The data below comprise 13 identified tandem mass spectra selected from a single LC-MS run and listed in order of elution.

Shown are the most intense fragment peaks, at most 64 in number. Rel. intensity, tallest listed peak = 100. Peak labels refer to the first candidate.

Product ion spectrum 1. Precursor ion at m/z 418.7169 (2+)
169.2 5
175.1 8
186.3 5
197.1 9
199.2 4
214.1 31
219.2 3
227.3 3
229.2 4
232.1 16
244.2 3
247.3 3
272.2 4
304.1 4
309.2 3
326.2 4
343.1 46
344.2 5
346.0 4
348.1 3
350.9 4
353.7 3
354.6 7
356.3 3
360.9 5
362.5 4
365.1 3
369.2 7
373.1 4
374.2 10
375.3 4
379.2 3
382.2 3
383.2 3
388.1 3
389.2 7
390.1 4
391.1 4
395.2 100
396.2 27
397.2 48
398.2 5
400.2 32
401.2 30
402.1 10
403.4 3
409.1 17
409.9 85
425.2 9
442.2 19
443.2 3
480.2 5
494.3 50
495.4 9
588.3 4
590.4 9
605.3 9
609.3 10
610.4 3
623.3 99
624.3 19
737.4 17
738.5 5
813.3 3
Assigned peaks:
395.2  y3
623.3  y5
409.9  precursor-H2O++
494.3  y4
343.1  b3
214.1  b2
396.2  y3 M+1
624.3  y5 M+1
442.2  b4
737.4  y6
232.1  y2
197.1  b2-NH3
425.2  b4-NH3
495.4  y4 M+1
605.3  b5
175.1  y1
369.2  y6++
738.5  y6 M+1
326.2  b3-NH3
588.3  b5-NH3
443.2  b4 M+1
Best hit: VNEVYGR
Confidence in the match: high
Modifications: none; Precursor mass error: +0.5 ppm; Matched intensity: 66%; Neutral mass: 835.419 Da

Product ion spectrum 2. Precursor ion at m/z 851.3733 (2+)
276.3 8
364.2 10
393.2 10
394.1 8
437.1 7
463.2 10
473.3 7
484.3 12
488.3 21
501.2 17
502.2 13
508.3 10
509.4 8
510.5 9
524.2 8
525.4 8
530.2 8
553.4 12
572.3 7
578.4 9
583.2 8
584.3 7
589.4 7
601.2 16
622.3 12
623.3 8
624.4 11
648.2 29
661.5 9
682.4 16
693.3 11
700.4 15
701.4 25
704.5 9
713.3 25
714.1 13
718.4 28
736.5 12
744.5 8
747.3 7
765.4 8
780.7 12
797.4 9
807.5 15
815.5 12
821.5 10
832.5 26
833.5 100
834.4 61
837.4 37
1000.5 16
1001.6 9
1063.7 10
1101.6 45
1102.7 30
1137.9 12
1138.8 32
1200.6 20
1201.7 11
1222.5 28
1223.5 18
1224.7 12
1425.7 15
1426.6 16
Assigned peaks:
1101.6  y11
837.4  y9
1102.7  y11 M+1
1200.6  y12
1000.5  y10
601.2  b7
502.2  b6
484.3  b6-H2O
622.3  y6
1201.7  y12 M+1
693.3  y7
1001.6  y10 M+1
583.2  b7-H2O
Best hit: GGQGSDVTYGSASTTEGK
Confidence in the match: fairly high
Modifications: none; Precursor mass error: -9.9 ppm; Matched intensity: 23%; Organism: Myxococcus xanthus; Neutral mass: 1700.732 Da

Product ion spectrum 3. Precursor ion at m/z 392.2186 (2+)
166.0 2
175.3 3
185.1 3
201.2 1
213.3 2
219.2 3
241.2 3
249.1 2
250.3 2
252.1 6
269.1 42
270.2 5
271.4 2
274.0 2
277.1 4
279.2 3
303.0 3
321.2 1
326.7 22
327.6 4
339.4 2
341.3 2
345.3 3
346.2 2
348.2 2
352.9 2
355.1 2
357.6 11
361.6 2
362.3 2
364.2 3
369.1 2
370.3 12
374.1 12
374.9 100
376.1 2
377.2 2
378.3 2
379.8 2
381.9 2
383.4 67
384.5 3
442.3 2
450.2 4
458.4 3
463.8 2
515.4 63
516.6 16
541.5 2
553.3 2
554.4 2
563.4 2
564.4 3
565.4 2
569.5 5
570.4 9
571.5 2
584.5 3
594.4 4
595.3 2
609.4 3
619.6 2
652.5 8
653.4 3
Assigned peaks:
383.4  precursor-H2O++
515.4  y5
269.1  b2
326.7  y6++
516.6  y5 M+1
652.5  y6
345.3  y3
653.4  y6 M+1
241.2  a2
609.4  b6
175.3  y1
458.4  y4
Best hit: MHGLAVR
Confidence in the match: high
Modifications: none; Precursor mass error: +0.7 ppm; Matched intensity: 48%; Organism: Myxococcus xanthus; Neutral mass: 782.423 Da

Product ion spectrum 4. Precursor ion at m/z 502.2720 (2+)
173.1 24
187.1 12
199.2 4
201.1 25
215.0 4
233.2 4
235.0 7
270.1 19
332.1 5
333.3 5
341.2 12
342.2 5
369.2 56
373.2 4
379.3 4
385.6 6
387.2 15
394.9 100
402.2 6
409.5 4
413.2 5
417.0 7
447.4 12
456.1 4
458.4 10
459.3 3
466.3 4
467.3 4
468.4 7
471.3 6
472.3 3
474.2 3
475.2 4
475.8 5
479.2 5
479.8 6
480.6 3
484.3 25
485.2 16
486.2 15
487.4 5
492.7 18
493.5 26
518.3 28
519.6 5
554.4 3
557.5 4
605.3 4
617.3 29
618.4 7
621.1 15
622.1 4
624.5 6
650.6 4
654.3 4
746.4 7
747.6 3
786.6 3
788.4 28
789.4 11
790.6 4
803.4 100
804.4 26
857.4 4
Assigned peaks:
803.4  y8
369.2  b4-H2O
617.3  y6
518.3  y5
493.5  precursor-H2O++
804.4  y8 M+1
201.1  b2
173.1  a2
387.2  b4
447.4  y4
618.4  y6 M+1
746.4  y7
402.2  y8++
654.3  b7-NH3
857.4  b9
Best hit: SLGEVANSVK
Confidence in the match: high
Modifications: none; Precursor mass error: -5.1 ppm; Matched intensity: 45%; Organism: Myxococcus xanthus; Neutral mass: 1002.529 Da

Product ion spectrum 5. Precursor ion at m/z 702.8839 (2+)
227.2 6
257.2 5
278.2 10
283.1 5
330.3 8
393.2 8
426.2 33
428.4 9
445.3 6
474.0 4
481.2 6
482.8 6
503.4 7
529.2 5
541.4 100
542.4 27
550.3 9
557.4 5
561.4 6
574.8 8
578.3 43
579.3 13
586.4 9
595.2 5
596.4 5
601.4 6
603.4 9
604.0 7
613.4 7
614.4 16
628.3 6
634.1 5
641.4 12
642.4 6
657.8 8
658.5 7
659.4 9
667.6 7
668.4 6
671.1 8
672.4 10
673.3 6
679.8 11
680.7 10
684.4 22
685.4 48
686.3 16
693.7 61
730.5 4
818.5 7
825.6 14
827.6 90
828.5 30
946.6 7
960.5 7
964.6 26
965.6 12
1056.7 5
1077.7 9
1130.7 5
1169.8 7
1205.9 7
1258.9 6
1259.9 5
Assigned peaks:
827.6  y9
693.7  precursor-H2O++
578.3  b6
828.5  y9 M+1
964.6  y10
579.3  b6 M+1
965.6  y10 M+1
550.3  a6
1077.7  y11
603.4  y13++
428.4  y5-NH3
574.8  y12++
1169.8  b13-H2O
667.6  y14++
960.5  b10
946.6  y10-H2O
1205.9  y13
561.4  b6-NH3
482.8  y10++
1258.9  b14
445.3  y5
601.4  y7
1259.9  b14 M+1
730.5  y8
Best hit: AQGALHPEGVGLGAK
Confidence in the match: high
Modifications: none; Precursor mass error: +0.8 ppm; Matched intensity: 44%; Organism: Myxococcus xanthus; Neutral mass: 1403.753 Da

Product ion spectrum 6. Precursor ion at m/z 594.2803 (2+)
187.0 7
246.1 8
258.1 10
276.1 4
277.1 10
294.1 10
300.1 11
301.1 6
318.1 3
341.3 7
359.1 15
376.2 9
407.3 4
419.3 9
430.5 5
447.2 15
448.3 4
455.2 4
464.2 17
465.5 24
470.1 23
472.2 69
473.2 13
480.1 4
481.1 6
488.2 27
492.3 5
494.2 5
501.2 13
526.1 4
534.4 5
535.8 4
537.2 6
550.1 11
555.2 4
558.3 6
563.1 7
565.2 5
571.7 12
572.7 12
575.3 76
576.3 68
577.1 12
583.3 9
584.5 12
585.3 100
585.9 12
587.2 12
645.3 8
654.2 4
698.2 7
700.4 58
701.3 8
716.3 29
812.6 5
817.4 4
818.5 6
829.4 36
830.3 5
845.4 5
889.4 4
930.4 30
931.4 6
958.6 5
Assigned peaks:
585.3  precursor-H2O++
472.2  y4
700.4  y6
829.4  y7
930.4  y8
716.3  b7
488.2  b5
470.1  b5-H2O
359.1  b4
501.2  y9++
473.2  y4 M+1
587.2  y5
294.1  y5++
258.1  b3
583.3  b6-H2O
701.3  y6 M+1
246.1  y2
341.3  b4-H2O
187.0  b2
698.2  b7-H2O
931.4  y8 M+1
830.3  y7 M+1
455.2  y4-NH3
Best hit: DAATEIDPEAR
Confidence in the match: high
Modifications: none; Precursor mass error: -0.5 ppm; Matched intensity: 54%; Organism: Myxococcus xanthus; Neutral mass: 1186.546 Da

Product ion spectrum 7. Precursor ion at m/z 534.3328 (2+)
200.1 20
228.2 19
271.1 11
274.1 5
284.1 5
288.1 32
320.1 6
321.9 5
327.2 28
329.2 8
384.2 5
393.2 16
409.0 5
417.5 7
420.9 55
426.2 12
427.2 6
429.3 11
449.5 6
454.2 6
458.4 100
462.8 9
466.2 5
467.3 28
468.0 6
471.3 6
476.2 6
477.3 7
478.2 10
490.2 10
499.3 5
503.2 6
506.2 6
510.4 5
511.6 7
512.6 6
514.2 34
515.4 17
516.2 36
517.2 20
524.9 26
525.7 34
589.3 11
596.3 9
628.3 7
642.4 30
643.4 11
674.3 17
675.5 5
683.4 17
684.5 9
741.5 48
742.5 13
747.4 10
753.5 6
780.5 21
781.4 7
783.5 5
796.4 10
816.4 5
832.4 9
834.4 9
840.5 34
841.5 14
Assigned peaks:
420.9  y7++
741.5  y6
514.2  y4
525.7  precursor-H2O++
840.5  y7
288.1  y2
642.4  y5
327.2  b3
780.5  b7
200.1  a2
228.2  b2
841.5  y7 M+1
742.5  y6 M+1
426.2  b4
643.4  y5 M+1
477.3  y8++
781.4  b7 M+1
Best hit: NIVVKPELR
Confidence in the match: high
Modifications: none; Precursor mass error: +1.1 ppm; Matched intensity: 44%; Organism: Myxococcus xanthus; Neutral mass: 1066.651 Da

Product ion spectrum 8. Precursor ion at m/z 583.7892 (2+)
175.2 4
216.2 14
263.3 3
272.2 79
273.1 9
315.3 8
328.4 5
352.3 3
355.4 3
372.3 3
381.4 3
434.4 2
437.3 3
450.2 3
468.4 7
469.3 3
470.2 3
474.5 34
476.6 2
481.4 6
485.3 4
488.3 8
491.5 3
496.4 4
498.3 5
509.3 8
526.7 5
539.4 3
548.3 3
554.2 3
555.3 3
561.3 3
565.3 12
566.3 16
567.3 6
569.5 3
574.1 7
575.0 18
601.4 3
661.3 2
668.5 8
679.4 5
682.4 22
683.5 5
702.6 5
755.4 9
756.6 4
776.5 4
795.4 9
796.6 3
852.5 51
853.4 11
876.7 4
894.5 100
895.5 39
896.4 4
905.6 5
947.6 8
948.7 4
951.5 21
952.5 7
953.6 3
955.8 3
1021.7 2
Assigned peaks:
852.5  y8
682.4  y6
951.5  y9
575.0  precursor-H2O++
216.2  b2
853.4  y8 M+1
795.4  y7
315.3  b3
952.5  y9 M+1
683.5  y6 M+1
485.3  b5
796.6  y7 M+1
381.4  y3
372.3  b4
Best hit: TNVGLDADSFK
Confidence in the match: high
Modifications: none; Precursor mass error: +2.0 ppm; Matched intensity: 28%; Organism: Myxococcus xanthus; Neutral mass: 1165.564 Da

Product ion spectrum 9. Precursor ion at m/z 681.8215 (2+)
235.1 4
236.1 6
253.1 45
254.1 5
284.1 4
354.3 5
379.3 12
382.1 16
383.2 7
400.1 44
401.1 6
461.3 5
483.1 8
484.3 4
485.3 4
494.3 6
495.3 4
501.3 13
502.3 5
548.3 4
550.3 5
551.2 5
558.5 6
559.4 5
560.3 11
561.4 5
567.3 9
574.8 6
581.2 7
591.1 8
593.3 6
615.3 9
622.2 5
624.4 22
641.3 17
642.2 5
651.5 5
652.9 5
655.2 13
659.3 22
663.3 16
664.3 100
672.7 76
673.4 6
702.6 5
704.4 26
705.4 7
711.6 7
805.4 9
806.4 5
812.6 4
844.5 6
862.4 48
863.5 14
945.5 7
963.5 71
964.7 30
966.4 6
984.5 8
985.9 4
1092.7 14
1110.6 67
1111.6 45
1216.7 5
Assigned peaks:
672.7  precursor-H2O++
963.5  y9
1110.6  y10
862.4  y8
253.1  b2
1111.6  y10 M+1
400.1  b3
964.7  y9 M+1
704.4  y6
659.3  b6
624.4  y11++
641.3  b6-H2O
382.1  b3-H2O
863.5  y8 M+1
501.3  b4
379.3  y3
805.4  y7
615.3  y11-H2O++
483.1  b4-H2O
984.5  b9
945.5  y9-H2O
705.4  y6 M+1
966.4  b9-H2O
494.3  y4
401.1  b3 M+1
844.5  y8-H2O
1216.7  b11
502.3  b4 M+1
642.2  b6-H2O M+1
806.4  y7 M+1
235.1  b2-H2O
Best hit: DHFTGTPLDMTK
Confidence in the match: high
Modifications: none; Precursor mass error: -0.1 ppm; Matched intensity: 69%; Organism: Myxococcus xanthus; Neutral mass: 1361.628 Da

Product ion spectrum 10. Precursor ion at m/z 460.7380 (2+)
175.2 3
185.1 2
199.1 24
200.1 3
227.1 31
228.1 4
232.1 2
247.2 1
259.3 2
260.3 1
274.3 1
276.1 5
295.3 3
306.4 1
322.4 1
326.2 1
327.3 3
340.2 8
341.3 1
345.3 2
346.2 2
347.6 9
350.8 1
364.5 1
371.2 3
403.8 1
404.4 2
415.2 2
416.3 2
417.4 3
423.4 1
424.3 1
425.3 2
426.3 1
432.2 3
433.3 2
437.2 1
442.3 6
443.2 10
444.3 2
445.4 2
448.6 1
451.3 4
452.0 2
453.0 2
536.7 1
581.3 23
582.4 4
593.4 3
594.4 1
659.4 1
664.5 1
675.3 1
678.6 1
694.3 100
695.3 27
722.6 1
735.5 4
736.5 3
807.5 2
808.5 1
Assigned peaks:
694.3  y5
227.1  b2
695.3  y5 M+1
199.1  a2
581.3  y4
347.6  y5++
340.2  b3
582.4  y4 M+1
175.2  y1
807.5  y6
404.4  y6++
808.5  y6 M+1
Best hit: LLLDC[Carbamidomethyl]MR
Confidence in the match: fairly high
Modifications: carbamidomethylation on C5; Precursor mass error: -0.5 ppm; Matched intensity: 69%; Organism: Myxococcus xanthus; Neutral mass: 919.461 Da

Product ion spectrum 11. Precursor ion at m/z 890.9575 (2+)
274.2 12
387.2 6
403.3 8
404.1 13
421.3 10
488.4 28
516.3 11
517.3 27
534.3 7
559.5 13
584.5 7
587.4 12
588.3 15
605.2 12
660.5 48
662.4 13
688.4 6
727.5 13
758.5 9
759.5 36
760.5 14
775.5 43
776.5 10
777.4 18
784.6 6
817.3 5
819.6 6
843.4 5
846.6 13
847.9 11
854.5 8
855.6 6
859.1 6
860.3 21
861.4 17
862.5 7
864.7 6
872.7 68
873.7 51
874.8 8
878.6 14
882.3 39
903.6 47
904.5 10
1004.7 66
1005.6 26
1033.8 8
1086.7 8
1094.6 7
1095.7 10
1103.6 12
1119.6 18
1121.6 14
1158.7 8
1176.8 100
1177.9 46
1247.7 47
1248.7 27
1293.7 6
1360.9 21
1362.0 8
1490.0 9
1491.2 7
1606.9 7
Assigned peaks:
1176.8  y12
1004.7  y10
660.5  y6
903.6  y9
1247.7  y13
1177.9  y12 M+1
882.3  precursor-H2O++
759.5  y7
488.4  y4
1248.7  y13 M+1
517.3  b4-NH3
1005.6  y10 M+1
1360.9  y14
1119.6  y11
777.4  b7
588.3  b5-NH3
1121.6  b11
878.6  b8
404.1  b3-NH3
662.4  b6
559.5  y5
846.6  y8
274.2  y2 or b2-H2O
587.4  b5-H2O
1103.6  b11-H2O
605.2  b5
516.3  b4-H2O
421.3  b3
904.5  y9 M+1
1490.0  y15
1362.0  y14 M+1
403.3  b3-H2O
1158.7  y12-H2O
534.3  b4
1606.9  b16
1293.7  b13
387.2  y3
Best hit: QYELAGDTGSVTATLVR
Confidence in the match: high
Modifications: none; Precursor mass error: +0.1 ppm; Matched intensity: 69%; Organism: Myxococcus xanthus; Neutral mass: 1779.900 Da

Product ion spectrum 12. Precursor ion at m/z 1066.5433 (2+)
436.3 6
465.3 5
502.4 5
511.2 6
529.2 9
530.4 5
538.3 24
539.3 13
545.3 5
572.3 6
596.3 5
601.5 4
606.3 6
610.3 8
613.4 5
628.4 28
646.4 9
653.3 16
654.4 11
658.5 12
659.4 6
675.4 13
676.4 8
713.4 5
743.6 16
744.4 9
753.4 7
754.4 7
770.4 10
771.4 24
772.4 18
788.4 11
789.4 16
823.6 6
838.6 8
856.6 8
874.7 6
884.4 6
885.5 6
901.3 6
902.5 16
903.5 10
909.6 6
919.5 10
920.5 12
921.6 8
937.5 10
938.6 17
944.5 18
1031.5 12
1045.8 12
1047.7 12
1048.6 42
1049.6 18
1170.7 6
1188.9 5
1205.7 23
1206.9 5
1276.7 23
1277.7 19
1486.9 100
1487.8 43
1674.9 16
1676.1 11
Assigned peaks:
1486.9  y13
1487.8  y13 M+1
628.4  b7-H2O
1276.7  y11
1205.7  y10
1277.7  y11 M+1
944.5  y8
1674.9  y15
1045.8  y9
1676.1  y15 M+1
646.4  b7
856.6  b9
838.6  b9-H2O
1170.7  b12-H2O
909.6  b10-H2O
Best hit: VTGTVGMPIAC[Carbamidomethyl]TPETVITER
Confidence in the match: fairly high
Modifications: carbamidomethylation on C11; Precursor mass error: +3.2 ppm; Matched intensity: 39%; Organism: Myxococcus xanthus; Neutral mass: 2131.072 Da

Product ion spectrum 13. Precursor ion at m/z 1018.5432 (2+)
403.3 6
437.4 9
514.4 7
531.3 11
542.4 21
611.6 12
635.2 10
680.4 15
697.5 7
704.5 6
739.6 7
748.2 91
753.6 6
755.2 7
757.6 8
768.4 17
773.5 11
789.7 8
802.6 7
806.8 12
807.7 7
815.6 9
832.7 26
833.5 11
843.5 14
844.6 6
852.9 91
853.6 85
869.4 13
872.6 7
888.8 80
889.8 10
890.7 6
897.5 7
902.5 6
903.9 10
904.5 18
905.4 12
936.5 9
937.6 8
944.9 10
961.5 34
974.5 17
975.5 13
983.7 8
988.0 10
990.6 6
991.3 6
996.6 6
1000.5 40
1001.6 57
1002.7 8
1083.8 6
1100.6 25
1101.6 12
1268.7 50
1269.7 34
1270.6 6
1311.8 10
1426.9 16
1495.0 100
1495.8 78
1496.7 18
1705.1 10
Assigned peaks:
1495.0  y14
852.9  y16++
748.2  y14++
888.8  y17++
1495.8  y14 M+1
1268.7  y12
1269.7  y12 M+1
1100.6  y10
542.4  b5
768.4  b7
1101.6  y10 M+1
611.6  a6
635.2  y12++
1705.1  y16
936.5  b9
514.4  a5
704.5  y6
Best hit: LFAPLPEPAPAEVELTGER
Confidence in the match: fairly high
Modifications: none; Precursor mass error: +4.5 ppm; Matched intensity: 51%; Organism: Myxococcus xanthus; Neutral mass: 2035.072 Da

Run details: The sample analysed here came from Myxococcus xanthus DK 1622. Proteomics of Myxococcus xanthus colony boundaries formed between wild-type DK1622 and the incompatible immunity mutant ΔMXAN_0049 on agar plates. Cells from the boundary zone are compared with cells from non-boundary interaction zones (DK1622 against DK1622 and ΔMXAN_0049 against ΔMXAN_0049), with three biological replicates each. Experimental condition: strain: DK1622; material: colony cells from interaction zone; medium: CTT agar (1.5%); pairing: wild type with wild type (non-boundary); genotype: wild type. Protease for the digest: trypsin. Note that the data were acquired on LTQ Orbitrap Velos with CID fragmentation. Expect fragment mass errors of up to 0.5 m/z.